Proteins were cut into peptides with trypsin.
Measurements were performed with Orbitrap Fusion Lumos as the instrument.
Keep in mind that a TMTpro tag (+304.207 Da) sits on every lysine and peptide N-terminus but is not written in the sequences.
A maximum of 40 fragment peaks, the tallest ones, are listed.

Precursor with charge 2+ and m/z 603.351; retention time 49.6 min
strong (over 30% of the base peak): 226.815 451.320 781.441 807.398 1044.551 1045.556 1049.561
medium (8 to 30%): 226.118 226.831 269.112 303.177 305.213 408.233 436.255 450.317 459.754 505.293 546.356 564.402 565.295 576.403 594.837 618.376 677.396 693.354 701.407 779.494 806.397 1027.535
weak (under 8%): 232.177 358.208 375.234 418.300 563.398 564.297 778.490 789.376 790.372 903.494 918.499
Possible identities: {"AELYHLR": "90%"}
Modifications: only the fixed ones
Backbone bonds with an ion: 4 of 6
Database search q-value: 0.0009
Residues whose order the peaks leave open: A1-E2, L6-R7
Matched peaks: intact tag 305.213, y3-NH3 408.233, b5 2+ 459.754, b2 505.293, parent-NH3 2+ 594.837, b3 618.376, y5 701.407, b4 781.441, b5 918.499